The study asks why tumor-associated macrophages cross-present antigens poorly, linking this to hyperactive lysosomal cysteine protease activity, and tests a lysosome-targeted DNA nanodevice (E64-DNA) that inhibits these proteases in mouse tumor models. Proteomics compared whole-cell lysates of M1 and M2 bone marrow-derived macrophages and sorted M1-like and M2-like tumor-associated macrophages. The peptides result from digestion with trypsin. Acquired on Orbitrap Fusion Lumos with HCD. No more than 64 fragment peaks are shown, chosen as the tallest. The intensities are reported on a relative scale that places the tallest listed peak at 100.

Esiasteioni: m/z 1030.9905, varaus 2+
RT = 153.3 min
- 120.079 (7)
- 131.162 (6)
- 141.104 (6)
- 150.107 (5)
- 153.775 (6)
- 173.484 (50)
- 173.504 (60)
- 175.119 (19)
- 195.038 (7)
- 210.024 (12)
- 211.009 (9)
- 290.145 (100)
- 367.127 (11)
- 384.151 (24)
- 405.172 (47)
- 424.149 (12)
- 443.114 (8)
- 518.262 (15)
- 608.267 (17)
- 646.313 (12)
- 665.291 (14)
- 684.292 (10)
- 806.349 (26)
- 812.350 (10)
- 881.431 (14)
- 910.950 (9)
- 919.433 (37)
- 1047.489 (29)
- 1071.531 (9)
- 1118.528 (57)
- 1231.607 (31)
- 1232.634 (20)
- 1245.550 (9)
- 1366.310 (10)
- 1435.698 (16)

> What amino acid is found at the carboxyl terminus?
Arginine (R)

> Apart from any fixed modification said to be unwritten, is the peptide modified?
Yes, record carbamidomethylation on C13 and deamidation on N16.

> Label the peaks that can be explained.
120.079 [imm F]; 175.119 [y1]; 290.145 [y2]; 384.151 [int. GPND]; 405.172 [y3]; 518.262 [y4]; 608.267 [b6-H2O]; 646.313 [y5]; 665.291 [b7-H2O]; 806.349 [y6]; 812.350 [b8-H2O]; 919.433 [y7]; 1047.489 [y8]; 1118.528 [y9]; 1231.607 [y10]; 1435.698 [y12]

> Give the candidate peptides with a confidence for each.
EIGPNDGFLAQLC(cam)QLN(deam)DR (confident, 99%)

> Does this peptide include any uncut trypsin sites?
The peptide contains none.

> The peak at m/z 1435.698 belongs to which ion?
m/z 1435.698 is due to y12, that is, the last 12 residues (GFLAQLCQLNDR), charge 1+.